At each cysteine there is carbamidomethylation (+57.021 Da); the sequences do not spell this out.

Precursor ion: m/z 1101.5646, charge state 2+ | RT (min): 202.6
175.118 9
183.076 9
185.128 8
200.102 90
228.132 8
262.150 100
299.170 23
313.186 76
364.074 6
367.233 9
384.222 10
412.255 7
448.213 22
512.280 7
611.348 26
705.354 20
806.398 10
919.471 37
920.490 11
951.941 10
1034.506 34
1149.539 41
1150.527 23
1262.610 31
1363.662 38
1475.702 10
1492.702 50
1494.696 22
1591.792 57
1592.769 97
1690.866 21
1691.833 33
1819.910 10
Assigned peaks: 175.118 is y1 +R, 262.150 is y2 +S, 448.213 is y4 +AD, 705.354 is y7 +SGL, 806.398 is y8 +T, 919.471 is y9 +L, 1034.506 is y10 +D, 1149.539 is y11 +D, 1262.610 is y12 +L, 1363.662 is y13 +T, 1492.702 is y14 +E, 1591.792 is y15 +V, 200.102 is b2 +AQ, 313.186 is b3 +L, 384.222 is b4 +A, 512.280 is b5 +Q, 611.348 is b6 +V, 183.076 is b2-NH3, 185.128 is int LA, 228.132 is int QV, 299.170 is int AQV, 412.255 is int LAQV
Candidate: AQLAQVVETLDDLTSGLADSR
Confidence: secure
PTMs: none
Matched intensity: 74%
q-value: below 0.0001
Taxon: Pseudomonas aeruginosa
Precursor neutral mass: 2201.115 Da
Residues whose order the peaks leave open: A1-Q2, S15-L17, A18-D19

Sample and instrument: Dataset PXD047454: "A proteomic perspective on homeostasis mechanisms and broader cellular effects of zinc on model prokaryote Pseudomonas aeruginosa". The biological source of the sample is Pseudomonas aeruginosa PAO1. For digestion, trypsin was used. The instrument was Q Exactive.